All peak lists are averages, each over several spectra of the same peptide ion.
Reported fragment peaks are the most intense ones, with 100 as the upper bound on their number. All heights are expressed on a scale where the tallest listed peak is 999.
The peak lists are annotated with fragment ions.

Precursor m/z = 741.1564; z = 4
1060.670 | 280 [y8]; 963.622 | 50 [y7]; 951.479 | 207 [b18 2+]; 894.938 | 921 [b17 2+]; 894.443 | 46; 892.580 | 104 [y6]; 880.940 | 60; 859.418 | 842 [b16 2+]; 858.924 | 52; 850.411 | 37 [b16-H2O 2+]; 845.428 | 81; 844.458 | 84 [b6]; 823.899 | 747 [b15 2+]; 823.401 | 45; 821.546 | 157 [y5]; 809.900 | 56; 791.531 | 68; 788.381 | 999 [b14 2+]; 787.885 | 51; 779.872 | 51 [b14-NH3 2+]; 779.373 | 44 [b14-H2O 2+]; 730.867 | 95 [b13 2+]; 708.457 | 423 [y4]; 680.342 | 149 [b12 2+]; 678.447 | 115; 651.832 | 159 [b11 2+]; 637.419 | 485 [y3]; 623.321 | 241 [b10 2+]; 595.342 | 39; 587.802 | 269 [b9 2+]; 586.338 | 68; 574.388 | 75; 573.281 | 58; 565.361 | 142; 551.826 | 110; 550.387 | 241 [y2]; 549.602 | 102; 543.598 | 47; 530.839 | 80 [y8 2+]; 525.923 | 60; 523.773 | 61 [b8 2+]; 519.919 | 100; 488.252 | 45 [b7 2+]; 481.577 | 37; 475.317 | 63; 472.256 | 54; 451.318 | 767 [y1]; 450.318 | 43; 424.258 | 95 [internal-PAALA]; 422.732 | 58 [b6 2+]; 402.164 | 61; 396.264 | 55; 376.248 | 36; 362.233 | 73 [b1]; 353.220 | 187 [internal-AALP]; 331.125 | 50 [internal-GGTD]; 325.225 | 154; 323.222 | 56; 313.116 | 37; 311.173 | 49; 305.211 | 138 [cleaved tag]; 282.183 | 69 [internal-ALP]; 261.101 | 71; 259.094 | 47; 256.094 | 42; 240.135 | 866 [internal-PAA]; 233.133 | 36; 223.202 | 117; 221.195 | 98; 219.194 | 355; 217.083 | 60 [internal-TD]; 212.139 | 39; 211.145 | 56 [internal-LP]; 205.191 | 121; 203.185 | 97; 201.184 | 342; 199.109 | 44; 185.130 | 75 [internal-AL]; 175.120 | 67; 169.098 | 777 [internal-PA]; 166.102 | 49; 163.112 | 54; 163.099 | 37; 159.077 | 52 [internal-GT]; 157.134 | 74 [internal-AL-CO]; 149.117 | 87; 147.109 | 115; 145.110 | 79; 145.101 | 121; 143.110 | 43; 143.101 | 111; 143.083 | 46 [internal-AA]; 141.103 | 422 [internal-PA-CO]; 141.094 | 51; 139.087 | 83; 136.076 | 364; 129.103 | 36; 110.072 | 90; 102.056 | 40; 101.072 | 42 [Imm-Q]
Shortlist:
1) [+304.2054]-GGGRPDMAQAGGTDAAALPAALASVK[+304.2054], 99%
Molecular formula: C112[13C]14H213N37[15N]2O40S | Bonds covered: 21 of 25 | Protein match: Alanine--tRNA ligase (alaS, P00957) | Location: 843-868 | Stretches of unproven order: G2-D6

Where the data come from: Sample species: Escherichia coli. Precursor fragmentation: HCD.